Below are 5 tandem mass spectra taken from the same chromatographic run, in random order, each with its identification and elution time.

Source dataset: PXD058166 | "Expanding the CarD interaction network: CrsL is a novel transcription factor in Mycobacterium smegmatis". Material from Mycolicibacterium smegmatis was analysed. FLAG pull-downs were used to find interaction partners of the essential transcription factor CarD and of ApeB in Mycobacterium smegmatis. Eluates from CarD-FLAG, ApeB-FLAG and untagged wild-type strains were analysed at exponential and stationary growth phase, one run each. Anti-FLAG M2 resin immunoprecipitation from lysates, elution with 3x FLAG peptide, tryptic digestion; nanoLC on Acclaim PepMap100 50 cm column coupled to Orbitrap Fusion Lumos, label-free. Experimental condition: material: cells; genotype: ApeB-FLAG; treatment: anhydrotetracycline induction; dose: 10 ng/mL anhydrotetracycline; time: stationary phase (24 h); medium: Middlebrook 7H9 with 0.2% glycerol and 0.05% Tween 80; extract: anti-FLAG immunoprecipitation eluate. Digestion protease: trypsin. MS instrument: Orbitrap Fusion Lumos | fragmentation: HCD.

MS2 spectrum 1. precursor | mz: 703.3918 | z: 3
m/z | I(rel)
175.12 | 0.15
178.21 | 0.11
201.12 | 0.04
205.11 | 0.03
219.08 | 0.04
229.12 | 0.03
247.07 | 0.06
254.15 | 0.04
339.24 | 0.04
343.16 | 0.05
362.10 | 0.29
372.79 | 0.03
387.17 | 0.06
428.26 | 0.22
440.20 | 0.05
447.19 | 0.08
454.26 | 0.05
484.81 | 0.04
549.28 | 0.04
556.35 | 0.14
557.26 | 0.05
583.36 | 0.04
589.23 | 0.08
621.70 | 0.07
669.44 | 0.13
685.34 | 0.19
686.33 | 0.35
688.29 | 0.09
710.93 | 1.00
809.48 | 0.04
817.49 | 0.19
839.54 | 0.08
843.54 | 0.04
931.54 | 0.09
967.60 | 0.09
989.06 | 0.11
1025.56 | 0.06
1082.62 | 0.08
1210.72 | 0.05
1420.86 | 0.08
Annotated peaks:
m/z 175.12: y1 +R
m/z 428.26: y4 +GPV
m/z 556.35: y5 +K
m/z 669.44: y6 +I
m/z 839.54: y8 +GI
m/z 967.60: y9 +Q
m/z 1082.62: y10 +D
m/z 1210.72: y11 +K
m/z 1420.86: y13 +PI
m/z 710.93: y13^2+
m/z 817.49: y15^2+ +NV
m/z 931.54: y17^2+ +DI
m/z 989.06: y18^2+ +D
m/z 247.07: b2 +MD
m/z 362.10: b3 +D
m/z 589.23: b5 +IN
m/z 688.29: b6 +V
m/z 219.08: a2
m/z 201.12: internal DI-CO
m/z 229.12: internal DI
m/z 254.15: internal GPV
m/z 339.24: internal PIK
m/z 343.16: internal DIN
m/z 454.26: internal PIKD
Top candidate: MDDINVPIKDQGIIKGPVR [99%]
Elution time: 36.5 minutes

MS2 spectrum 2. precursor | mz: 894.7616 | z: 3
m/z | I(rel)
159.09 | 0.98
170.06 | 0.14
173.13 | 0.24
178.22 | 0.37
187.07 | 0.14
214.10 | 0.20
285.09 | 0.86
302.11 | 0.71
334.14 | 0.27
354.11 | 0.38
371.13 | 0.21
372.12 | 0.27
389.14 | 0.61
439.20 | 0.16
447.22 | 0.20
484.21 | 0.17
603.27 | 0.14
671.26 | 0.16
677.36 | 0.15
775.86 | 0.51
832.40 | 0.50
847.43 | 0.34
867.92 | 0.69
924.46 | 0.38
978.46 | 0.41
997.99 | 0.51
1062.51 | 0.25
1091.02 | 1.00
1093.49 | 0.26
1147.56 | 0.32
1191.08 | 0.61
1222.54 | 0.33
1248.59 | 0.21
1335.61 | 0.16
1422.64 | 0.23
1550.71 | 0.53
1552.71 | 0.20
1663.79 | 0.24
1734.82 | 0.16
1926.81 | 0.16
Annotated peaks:
m/z 447.22: y4
m/z 847.43: y8
m/z 978.46: y9 +M
m/z 1093.49: y10 +D
m/z 1222.54: y11 +E
m/z 1335.61: y12 +L
m/z 1422.64: y13 +S
m/z 1550.71: y15 +GA
m/z 775.86: y15^2+
m/z 1663.79: y16 +L
m/z 832.40: y16^2+
m/z 1734.82: y17 +A
m/z 867.92: y17^2+
m/z 924.46: y18^2+ +L
m/z 997.99: y19^2+ +F
m/z 1062.51: y20^2+ +E
m/z 1091.02: y21^2+ +G
m/z 1147.56: y22^2+ +L
m/z 1191.08: y23^2+ +S
m/z 1248.59: y24^2+ +D
m/z 302.11: b2 +WD
m/z 389.14: b3 +S
m/z 371.13: b3-H2O
m/z 484.21: b4-H2O
m/z 187.07: internal GE
m/z 334.14: internal GEF
m/z 159.09: imm(W)
Top candidate: WDSLGEFLALGASLEDMGNKTGNEK [99%]
Elution time: 75.3 minutes

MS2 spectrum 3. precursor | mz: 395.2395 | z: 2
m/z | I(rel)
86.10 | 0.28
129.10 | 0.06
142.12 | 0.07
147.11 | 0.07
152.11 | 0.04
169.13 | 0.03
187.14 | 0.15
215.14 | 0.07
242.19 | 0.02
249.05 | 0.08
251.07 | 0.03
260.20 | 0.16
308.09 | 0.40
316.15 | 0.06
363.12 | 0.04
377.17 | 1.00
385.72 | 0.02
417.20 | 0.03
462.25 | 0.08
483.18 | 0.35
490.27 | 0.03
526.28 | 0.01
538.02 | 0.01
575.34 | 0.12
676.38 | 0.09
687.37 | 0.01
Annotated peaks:
m/z 147.11: y1 +K
m/z 260.20: y2 +L
m/z 462.25: y4 +SD
m/z 575.34: y5 +I
m/z 676.38: y6 +T
m/z 215.14: b2 +LT
m/z 129.10: y1-H2O
m/z 242.19: y2-H2O
m/z 187.14: a2
m/z 316.15: internal ISD
m/z 417.20: internal TISD
m/z 86.10: imm(L/I)
Top candidate: LTISDLK [99%]
Elution time: 31.6 minutes

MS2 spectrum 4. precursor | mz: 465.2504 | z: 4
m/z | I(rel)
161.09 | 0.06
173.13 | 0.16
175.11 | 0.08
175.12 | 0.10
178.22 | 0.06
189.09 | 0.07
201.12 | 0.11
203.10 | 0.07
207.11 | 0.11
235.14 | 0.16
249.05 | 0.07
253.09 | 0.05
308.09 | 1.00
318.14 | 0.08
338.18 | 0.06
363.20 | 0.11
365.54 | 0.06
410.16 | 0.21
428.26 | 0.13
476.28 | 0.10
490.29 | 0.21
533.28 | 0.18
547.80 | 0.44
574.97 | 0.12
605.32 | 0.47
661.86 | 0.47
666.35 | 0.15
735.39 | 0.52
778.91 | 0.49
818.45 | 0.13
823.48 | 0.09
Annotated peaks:
m/z 175.12: y1 +R
m/z 363.20: y3 +TS
m/z 476.28: y4 +L
m/z 823.48: y7 +PHL
m/z 490.29: y8^2+ +R
m/z 547.80: y9^2+ +D
m/z 365.54: y9^3+
m/z 605.32: y10^2+ +D
m/z 661.86: y11^2+ +I
m/z 735.39: y12^2+ +F
m/z 778.91: y13^2+ +S
m/z 201.12: b2 +VT
m/z 173.13: a2
m/z 161.09: internal TS-CO
m/z 175.11: internal TT-CO
m/z 189.09: internal TS
m/z 203.10: internal TT
Top candidate: VTTSFIDDRPHLLTSR [99%]
Elution time: 34.0 minutes

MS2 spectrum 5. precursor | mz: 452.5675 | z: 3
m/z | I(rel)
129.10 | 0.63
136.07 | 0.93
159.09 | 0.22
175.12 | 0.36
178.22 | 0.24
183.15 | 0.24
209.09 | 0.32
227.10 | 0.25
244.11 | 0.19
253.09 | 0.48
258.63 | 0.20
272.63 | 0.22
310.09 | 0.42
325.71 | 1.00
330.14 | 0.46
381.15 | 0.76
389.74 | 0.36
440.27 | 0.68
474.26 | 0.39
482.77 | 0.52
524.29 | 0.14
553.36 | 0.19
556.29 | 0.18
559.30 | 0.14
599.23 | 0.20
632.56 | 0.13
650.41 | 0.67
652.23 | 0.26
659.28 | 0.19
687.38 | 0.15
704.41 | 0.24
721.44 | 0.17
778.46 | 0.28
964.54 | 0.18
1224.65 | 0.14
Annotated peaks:
m/z 175.12: y1 +R
m/z 440.27: y3 +HK
m/z 553.36: y4 +I
m/z 650.41: y5 +P
m/z 325.71: y5^2+
m/z 721.44: y6 +A
m/z 778.46: y7 +G
m/z 389.74: y7^2+
m/z 964.54: y8 +W
m/z 482.77: y8^2+
m/z 556.29: y9^2+ +M(ox)
m/z 474.26: y8-NH3^2+
m/z 524.29: y9-CH4SO^2+
m/z 227.10: b2-H2O
m/z 244.11: internal WG
m/z 159.09: imm(W)
Top candidate: (ac)-TTM(ox)WGAPIHKR [99%]
Elution time: 23.4 minutes